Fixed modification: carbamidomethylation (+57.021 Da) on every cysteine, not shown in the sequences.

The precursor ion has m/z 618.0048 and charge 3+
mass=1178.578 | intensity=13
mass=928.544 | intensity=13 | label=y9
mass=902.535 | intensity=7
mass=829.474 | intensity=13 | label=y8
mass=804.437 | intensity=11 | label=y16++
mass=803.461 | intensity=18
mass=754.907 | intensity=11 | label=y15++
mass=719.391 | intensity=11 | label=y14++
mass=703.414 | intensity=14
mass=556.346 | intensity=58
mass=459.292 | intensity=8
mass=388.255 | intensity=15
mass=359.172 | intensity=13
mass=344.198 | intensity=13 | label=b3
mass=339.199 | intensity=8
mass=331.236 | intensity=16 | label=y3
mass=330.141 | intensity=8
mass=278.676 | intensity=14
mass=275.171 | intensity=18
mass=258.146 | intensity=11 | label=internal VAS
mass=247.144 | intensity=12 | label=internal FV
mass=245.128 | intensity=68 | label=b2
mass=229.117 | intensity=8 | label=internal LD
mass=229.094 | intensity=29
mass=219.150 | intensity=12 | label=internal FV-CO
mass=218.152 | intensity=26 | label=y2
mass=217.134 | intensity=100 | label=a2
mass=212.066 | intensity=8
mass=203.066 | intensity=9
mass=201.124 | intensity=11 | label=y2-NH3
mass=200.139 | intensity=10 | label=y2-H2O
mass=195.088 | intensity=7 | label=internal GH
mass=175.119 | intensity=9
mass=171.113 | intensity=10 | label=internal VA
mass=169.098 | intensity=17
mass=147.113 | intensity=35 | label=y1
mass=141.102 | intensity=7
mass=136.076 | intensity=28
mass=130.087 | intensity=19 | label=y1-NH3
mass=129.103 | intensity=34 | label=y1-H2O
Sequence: PFVASLDGHVDGVQVLAK
Confidence: good, 90%
Not ruled out: -
Formula: C84H134N22O25
Calculated mass: 1850.9890 Da
Error: +1.9 ppm
Explained intensity: 60%
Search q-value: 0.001
From protein: DDB1- and CUL4-associated factor 13 (dcaf-13, Q23494)
Organism: Caenorhabditis elegans
Measured neutral mass: 1850.993 Da
Residues the ladder does not order: P1-F2, S5-H9, D11-V15

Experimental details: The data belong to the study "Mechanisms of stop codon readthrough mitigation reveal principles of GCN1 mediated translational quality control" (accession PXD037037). Species in the dataset: Caenorhabditis elegans and Homo sapiens. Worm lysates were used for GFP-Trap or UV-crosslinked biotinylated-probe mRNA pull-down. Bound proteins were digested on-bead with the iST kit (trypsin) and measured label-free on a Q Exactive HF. Digestion was done with trypsin. Data were collected with HCD fragmentation on Q Exactive HF.